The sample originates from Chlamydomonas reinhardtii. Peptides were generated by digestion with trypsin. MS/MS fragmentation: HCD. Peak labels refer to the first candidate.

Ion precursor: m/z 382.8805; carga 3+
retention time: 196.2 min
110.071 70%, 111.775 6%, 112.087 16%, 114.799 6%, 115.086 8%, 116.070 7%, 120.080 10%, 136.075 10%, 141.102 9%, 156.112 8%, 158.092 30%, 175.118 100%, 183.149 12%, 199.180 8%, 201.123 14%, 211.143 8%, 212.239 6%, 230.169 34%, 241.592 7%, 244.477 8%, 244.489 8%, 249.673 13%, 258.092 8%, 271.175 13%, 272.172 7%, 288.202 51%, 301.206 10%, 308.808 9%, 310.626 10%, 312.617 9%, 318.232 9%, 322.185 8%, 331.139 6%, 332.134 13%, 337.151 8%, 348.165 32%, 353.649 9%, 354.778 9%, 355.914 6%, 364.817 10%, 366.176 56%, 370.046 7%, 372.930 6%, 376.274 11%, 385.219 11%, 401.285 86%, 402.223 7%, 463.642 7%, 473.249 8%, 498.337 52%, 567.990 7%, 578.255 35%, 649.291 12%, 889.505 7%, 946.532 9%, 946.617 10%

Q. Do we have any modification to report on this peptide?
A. No, there is none to report.

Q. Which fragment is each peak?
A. 175.118 (y1) | 288.202 (y2) | 401.285 (y3) | 498.337 (y4) | 249.673 (y4^2+) | 366.176 (b3) | 578.255 (b5) | 649.291 (b6) | 158.092 (y1-NH3) | 271.175 (y2-NH3) | 348.165 (b3-H2O) | 201.123 (a2) | 183.149 (int(PL-CO)) | 211.143 (int(PL)) | 110.071 (imm H) | 112.087 (imm R-NH3)

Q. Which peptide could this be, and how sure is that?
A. DLHPDAPLLR
ID confidence: near certain, 99%

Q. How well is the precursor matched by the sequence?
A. Error +0.3 ppm vs. calculated m/z 382.8804.

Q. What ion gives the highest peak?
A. The peak at m/z 175.118 belongs to y1, i.e. the last residue (R), charge 1+.